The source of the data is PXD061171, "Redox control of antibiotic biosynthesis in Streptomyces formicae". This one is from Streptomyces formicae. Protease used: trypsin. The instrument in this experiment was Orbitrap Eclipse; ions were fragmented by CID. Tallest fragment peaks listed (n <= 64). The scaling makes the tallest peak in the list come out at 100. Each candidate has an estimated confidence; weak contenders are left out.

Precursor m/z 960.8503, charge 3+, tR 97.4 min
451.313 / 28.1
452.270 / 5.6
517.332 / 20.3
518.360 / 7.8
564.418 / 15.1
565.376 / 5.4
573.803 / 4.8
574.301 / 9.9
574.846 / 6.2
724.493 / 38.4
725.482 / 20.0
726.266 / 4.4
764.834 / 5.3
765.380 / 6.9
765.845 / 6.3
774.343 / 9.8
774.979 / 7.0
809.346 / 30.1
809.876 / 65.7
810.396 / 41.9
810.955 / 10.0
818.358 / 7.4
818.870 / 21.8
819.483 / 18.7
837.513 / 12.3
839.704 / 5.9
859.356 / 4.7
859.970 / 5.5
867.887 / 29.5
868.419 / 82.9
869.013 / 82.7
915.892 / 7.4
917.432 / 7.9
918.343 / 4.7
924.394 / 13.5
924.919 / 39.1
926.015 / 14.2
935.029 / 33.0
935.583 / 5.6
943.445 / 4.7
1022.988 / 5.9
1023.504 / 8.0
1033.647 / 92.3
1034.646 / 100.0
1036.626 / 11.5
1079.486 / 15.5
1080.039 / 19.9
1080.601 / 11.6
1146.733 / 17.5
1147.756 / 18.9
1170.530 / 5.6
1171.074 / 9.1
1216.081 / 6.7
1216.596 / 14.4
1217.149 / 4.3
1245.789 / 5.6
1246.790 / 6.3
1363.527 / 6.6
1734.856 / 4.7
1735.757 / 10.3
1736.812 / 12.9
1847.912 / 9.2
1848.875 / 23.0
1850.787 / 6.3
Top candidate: VGGGPLSDAYTGDTATTAVLPVLC[+57.0215]LK[+304.2071]
ID confidence: probable, 90%
Formula: C121[13C]7H211N29[15N]2O41S | Precursor mass error: +0.5 ppm | Bonds covered: 7 of 25 | Protein's organism: Streptomyces formicae | Precursor neutral mass: 2879.529 Da | Stretches of unproven order: V1-Y10, T11-A18, P21-V22, L23-C24
Peak labels:
mz,ion
451.313,y1
517.332,y6++
564.418,y2
565.376,y7-NH3++
837.513,y4
917.432,b10
1033.647,y6
1034.646,y6 M+1
1146.733,y7
1245.789,y8
1246.790,y8 M+1
1734.856,b19
1847.912,b20